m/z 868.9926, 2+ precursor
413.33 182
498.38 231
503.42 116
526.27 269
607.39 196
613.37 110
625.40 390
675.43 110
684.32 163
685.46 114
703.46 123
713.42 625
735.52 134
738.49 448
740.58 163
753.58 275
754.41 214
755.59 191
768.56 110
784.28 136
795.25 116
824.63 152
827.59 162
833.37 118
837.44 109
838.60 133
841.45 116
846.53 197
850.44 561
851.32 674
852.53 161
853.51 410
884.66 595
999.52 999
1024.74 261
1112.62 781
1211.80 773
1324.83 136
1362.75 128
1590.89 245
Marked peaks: 503.42: y4, 713.42: y6 +PL, 827.59: y7 +N, 884.66: y8 +G, 999.52: y9 +D, 1112.62: y10 +L, 1211.80: y11 +V, 1324.83: y12 +I, 413.33: b4, 526.27: b5 +I, 625.40: b6 +V, 738.49: b7 +L, 853.51: b8 +D, 1362.75: b13, 1590.89: b15 +DL, 607.39: b6-H2O, 498.38: a5
Rank 1: LADLIVLDGNPLQDLK (99%)
Molecular formula: C78H133N19O25
Monoisotopic mass: 1735.9720 Da
Mass error: -0.8 ppm
Bonds covered: 10 of 15
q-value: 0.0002
From protein: WD40-like repeat/amidohydrolase domain protein (MXAN_0075, Q1DG65)
Species: Myxococcus xanthus
Observed mass: 1735.971 Da

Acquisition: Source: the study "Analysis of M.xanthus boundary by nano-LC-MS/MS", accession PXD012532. The sample analysed here came from Myxococcus xanthus DK 1622. Experimental condition: strain: DK1622; material: colony cells from interaction zone; medium: CTT agar (1.5%); pairing: wild type with wild type (non-boundary); genotype: wild type. Proteins were proteolysed with trypsin. The spectra come from LTQ Orbitrap Velos, and fragmentation was by CID. The fragment scans are low resolution (about ±0.5 m/z).